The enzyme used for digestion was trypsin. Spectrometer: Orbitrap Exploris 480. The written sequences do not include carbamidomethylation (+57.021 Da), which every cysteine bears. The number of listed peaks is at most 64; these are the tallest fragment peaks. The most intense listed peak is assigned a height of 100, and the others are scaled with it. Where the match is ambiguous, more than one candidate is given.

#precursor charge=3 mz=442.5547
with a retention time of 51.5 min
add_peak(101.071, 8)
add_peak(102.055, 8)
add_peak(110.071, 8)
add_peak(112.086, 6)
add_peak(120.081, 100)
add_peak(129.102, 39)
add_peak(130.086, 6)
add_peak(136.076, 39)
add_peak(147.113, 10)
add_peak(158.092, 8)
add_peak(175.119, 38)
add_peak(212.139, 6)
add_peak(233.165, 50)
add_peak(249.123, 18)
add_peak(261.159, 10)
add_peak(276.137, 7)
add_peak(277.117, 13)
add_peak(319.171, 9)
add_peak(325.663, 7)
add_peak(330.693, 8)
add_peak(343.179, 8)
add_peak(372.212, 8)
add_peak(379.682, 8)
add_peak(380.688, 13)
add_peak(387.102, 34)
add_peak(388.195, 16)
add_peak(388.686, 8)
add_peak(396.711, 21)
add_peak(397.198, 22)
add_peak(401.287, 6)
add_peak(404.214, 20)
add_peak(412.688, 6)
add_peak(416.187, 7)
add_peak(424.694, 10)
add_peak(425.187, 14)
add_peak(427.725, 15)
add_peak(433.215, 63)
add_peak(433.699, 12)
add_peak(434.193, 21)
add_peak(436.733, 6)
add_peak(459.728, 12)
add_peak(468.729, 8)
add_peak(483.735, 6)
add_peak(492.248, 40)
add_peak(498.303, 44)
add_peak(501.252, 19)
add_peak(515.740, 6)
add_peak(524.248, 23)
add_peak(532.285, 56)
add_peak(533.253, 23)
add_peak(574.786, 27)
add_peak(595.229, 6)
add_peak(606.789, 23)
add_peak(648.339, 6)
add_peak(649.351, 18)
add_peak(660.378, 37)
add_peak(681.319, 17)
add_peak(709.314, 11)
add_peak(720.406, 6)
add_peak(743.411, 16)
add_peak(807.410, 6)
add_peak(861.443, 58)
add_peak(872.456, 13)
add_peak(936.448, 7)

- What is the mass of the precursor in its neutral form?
  1324.642 Da, found by subtracting 1.00728 from the m/z and multiplying the difference by 3.

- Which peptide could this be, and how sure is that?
  #1 LFEEM(+15.99)KVNSGR	99%

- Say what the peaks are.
  102.055 is E immonium; 112.086 is R-NH3 immonium; 120.081 is F immonium; 158.092 is y1-NH3; 175.119 is y1; 233.165 is a2; 249.123 is int(FE-CO); 261.159 is b2; 276.137 is int(M(+15.99)K); 277.117 is int(FE); 319.171 is y3; 330.693 is y6²⁺; 372.212 is y7-CH4SO²⁺; 388.686 is b6-H2O²⁺; 404.214 is y7²⁺; 416.187 is y4-NH3; 433.215 is y4; 436.733 is y8-CH4SO²⁺; 459.728 is y8-H2O²⁺; 468.729 is y8²⁺; 501.252 is y9-CH4SO²⁺; 524.248 is y9-H2O²⁺; 532.285 is y5; 533.253 is y9²⁺; 574.786 is y10-CH4SO²⁺; 606.789 is y10²⁺; 660.378 is y6; 743.411 is y7-CH4SO; 807.410 is y7; 872.456 is y8-CH4SO; 936.448 is y8

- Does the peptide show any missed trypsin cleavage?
  Missed after K6; count 1.